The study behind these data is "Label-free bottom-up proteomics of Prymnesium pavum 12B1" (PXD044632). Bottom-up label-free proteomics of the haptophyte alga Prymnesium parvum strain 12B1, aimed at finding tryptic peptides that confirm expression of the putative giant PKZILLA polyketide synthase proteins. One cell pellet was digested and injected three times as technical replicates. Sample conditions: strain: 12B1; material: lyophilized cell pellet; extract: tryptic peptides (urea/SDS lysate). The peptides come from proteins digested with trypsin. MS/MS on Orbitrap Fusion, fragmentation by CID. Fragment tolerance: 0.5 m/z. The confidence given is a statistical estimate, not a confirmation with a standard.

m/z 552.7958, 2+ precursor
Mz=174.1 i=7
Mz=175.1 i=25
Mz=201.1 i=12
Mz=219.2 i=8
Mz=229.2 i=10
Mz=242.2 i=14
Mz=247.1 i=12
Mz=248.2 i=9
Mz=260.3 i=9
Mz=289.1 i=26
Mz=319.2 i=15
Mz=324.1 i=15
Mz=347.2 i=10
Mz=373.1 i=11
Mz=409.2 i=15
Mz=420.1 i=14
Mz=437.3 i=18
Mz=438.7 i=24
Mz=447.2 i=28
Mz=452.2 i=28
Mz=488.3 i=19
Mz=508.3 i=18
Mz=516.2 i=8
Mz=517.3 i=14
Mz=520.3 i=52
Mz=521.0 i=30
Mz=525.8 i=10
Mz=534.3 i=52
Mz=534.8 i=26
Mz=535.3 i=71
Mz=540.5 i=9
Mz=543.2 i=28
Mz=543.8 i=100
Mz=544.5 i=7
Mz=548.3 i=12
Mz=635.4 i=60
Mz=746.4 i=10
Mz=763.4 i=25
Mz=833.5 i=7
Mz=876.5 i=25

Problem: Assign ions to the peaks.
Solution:
- a2, 201.1
- b2, 229.2
- y3, 319.2
- b3-H2O, 324.1
- y4-NH3 or y8-H2O^2+, 373.1
- y9^2+, 438.7
- y5, 447.2
- b4-H2O, 452.2
- y10^2+, 488.3
- precursor-H2O^2+, 543.8
- y6, 548.3
- y7, 635.4
- y8-NH3, 746.4
- y8, 763.4
- y9, 876.5

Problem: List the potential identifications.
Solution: EVLQSTGAATK, almost certain

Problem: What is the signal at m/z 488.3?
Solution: The signal at m/z 488.3 corresponds to y10^2+, namely the last 10 residues (VLQSTGAATK), charge 2+.

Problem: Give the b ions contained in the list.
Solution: b2.

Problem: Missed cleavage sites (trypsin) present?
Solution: None.